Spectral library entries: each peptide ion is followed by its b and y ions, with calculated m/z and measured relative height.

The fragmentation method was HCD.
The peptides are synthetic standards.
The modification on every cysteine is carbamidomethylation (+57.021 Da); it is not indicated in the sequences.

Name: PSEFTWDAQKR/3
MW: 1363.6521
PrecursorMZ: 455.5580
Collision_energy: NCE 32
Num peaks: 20
175.119 68 y1
185.092 18 b2
251.658 14 y4^2+
303.214 18 y2
309.172 6 y5^2+
314.135 15 b3
402.212 13 y6^2+
431.272 19 y3
452.735 35 y7^2+
461.203 14 b4
502.310 69 y4
526.270 19 y8^2+
562.251 13 b5
590.791 6 y9^2+
617.337 100 y5
634.307 24 y10^2+
803.416 51 y6
863.357 4 b7
904.464 36 y7
1051.532 15 y8

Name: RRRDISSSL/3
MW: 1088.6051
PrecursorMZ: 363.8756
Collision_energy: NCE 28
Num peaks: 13
132.102 100 y1
157.108 2 b2^2+
219.134 33 y2
235.159 24 b3^2+
292.672 31 b4^2+
306.166 3 y3
313.210 8 b2
349.214 7 b5^2+
392.730 14 b6^2+
436.246 30 b7^2+
469.311 2 b3
479.762 42 b8^2+
506.282 2 y5

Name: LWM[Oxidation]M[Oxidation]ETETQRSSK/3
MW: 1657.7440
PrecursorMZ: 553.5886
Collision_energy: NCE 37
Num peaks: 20
147.113 25 y1
234.145 12 y2
300.171 41 b2
303.172 4 y5^2+
321.177 17 y3
353.696 21 y6^2+
418.217 5 y7^2+
447.206 11 b3
468.741 26 y8^2+
477.278 23 y4
533.262 16 y9^2+
605.337 38 y5
606.780 44 y10^2+
680.298 55 y11^2+
706.384 100 y6
773.337 16 y12^2+
835.427 60 y7
936.474 91 y8
1065.517 75 y9
1212.552 18 y10

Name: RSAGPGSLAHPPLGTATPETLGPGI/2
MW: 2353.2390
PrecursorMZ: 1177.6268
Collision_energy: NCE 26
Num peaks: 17
286.176 6 y3
343.198 7 y4
372.199 4 b4
783.425 21 y8
786.418 8 b17^2+
797.426 12 b9
899.466 8 b19^2+
934.485 100 b10
949.990 21 b20^2+
1006.532 43 b21^2+
1031.538 9 b11
1035.042 41 b22^2+
1112.079 7 b24^2+
1113.579 5 y12
1241.675 4 b13
1420.768 58 y15
1557.827 5 y16

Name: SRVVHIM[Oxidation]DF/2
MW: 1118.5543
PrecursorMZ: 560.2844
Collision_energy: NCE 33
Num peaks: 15
166.086 17 y1
281.113 10 y2
290.172 41 b5^2+
343.209 6 b3
346.714 18 b6^2+
420.231 31 b7^2+
428.149 17 y3
438.718 11 y7^2+
442.277 28 b4
477.745 30 b8^2+
541.233 6 y4
579.336 100 b5
678.292 6 y5
692.420 31 b6
876.428 13 y7

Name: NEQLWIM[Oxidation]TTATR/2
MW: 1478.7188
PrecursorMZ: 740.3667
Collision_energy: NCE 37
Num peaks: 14
175.119 23 y1
244.093 47 b2
276.167 8 y2
347.204 13 y3
372.151 100 b3
448.251 16 y4
485.235 18 b4
549.299 31 y5
671.315 4 b5
696.334 35 y6
809.419 35 y7
995.498 36 y8
1108.582 12 y9
1236.641 3 y10